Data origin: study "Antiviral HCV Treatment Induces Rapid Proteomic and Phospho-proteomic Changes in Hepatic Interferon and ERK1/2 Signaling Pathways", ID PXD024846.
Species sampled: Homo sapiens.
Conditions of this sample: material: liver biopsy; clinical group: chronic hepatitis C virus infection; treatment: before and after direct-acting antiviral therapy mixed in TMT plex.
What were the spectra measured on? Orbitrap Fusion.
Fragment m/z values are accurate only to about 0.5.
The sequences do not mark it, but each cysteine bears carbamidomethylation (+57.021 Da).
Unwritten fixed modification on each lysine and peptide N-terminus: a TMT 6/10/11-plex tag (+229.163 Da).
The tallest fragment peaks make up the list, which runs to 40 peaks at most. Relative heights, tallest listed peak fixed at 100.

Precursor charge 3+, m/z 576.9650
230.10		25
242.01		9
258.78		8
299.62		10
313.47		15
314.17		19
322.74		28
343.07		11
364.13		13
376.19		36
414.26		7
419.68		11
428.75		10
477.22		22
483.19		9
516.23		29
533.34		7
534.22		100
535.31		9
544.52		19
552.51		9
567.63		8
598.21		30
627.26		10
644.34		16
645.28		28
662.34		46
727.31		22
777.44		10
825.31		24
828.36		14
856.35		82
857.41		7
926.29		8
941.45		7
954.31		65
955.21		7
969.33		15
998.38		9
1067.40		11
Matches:
#1 IAS[Phospho]DEEIQGTK [99%]
Modified residues: phosphorylation on S3
Chemical formula: C65[13C]8H124N15[15N]2O28P
Monoisotopic mass: 1727.8748 Da
Intensity explained: 77%
From protein: Palladin (PALLD, Q8WX93)
Residues: 891-901
Organism: Homo sapiens
Measured neutral mass: 1727.873 Da
Annotation: b1 343.07; b5-H3PO4^2 364.13; y1 376.19; b2 414.26; b6-H3PO4^2 428.75; y2 477.22; b3-H3PO4 483.19; y3-H2O 516.23; y3 534.22; y3 isotope 535.31; precursor-H3PO4^3 544.52; b8^2 or b4-H3PO4 598.21; b9^2 627.26; y4-H2O 644.34; y4-NH3 or y10-H3PO4^2 645.28; y4 662.34; b5-H3PO4 727.31; b5 825.31; b6-H3PO4 856.35; b6-H3PO4 isotope 857.41; a6 926.29; b6 954.31; b6 isotope 955.21; b7-H3PO4 969.33; b7 1067.40